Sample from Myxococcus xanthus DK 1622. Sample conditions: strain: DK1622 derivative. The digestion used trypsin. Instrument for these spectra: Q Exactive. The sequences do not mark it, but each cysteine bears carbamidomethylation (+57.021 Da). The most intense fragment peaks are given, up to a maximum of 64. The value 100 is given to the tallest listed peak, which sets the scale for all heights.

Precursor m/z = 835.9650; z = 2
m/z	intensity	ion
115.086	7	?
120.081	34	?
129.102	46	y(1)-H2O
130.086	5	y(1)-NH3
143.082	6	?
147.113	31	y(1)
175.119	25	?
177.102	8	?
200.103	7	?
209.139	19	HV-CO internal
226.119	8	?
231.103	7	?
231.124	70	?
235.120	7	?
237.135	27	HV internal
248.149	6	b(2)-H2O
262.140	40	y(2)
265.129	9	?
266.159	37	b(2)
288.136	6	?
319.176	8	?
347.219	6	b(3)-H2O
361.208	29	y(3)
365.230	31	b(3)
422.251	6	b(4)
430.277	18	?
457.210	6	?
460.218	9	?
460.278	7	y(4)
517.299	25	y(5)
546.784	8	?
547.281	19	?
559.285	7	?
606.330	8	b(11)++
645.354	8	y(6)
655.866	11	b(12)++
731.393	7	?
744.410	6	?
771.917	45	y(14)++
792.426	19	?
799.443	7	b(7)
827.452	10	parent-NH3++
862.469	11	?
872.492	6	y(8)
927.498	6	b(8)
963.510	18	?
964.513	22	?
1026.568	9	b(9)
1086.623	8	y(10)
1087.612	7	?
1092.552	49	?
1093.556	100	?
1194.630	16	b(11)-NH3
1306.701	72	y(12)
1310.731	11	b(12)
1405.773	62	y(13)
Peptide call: KHVGYTLQVQGVVDK [0.99]
Mods: none | Chemical formula: C75H123N21O22 | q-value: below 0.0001 | Protein match: Uncharacterized protein (MXAN_4211, Q1D4N7) | Protein's organism: Myxococcus xanthus | Observed mass: 1669.915 Da
Probable co-eluting peptide: AAGFETETASTGASGLAK/2 at m/z 834.90, with b(2) 143.082, b(3) 200.103, y(10) 862.469, y(11) 963.510, y(12) 1092.552